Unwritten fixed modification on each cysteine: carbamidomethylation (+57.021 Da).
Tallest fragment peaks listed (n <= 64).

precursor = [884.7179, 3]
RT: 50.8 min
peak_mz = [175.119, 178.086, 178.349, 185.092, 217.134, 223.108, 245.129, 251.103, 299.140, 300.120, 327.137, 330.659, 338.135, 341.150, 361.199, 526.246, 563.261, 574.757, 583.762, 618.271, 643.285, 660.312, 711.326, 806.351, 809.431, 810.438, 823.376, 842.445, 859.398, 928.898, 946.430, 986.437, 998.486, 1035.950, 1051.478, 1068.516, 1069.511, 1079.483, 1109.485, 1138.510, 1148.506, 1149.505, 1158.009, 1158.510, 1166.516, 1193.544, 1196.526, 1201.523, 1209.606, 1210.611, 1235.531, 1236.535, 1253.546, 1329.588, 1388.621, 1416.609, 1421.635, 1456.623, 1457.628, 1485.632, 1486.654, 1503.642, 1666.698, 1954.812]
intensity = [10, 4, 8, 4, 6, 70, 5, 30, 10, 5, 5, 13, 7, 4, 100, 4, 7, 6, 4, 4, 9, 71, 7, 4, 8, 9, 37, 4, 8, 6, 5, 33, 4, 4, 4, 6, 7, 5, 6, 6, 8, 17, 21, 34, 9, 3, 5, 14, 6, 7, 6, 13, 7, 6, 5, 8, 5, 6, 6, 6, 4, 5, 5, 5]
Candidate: SYSPFVDREDGYSYYYPSDWR 0.99
Chemical formula: C123H158N28O39 | Monoisotopic mass: 2651.1241 Da | Precursor error: +2.9 ppm | Intensity explained: 79% | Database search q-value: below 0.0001 | Observed mass: 2651.132 Da | Residues the ladder does not order: S1-Y2, V6-D7, R8-D10, S18-D19
Matched peaks:
y2: 361.199
y5: 660.312
a2: 223.108
y6: 823.376
y18++ isotope: 1158.510
y7: 986.437
b2: 251.103
y18++: 1158.009
y8: 1149.505
y19++: 1201.523
y5++: 330.659
y9: 1236.535
y1: 175.119
internal YY-CO: 299.140
y5-NH3: 643.285
b12: 1416.609
b11: 1253.546
y4: 563.261
b3: 338.135
y11 isotope: 1457.628
y11: 1456.623
b11-H2O: 1235.531
y14++: 928.898
internal PF-CO: 217.134
y17++: 1109.485
b13-H2O: 1485.632
a12: 1388.621
b10: 1196.526
internal PSD: 300.120
b13: 1503.642
internal PF: 245.129
b14: 1666.698
internal YY: 327.137
internal SP: 185.092
b11-H2O++: 618.271
y6-NH3: 806.351
y16++: 1035.950

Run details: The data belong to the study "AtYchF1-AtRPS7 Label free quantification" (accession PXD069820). The sample was taken from Arabidopsis thaliana. Sample conditions: material: whole seedlings; time: 11 days old. Proteolytic enzyme: trypsin. Peptides were fragmented with HCD and the spectra were recorded on Orbitrap Fusion Lumos.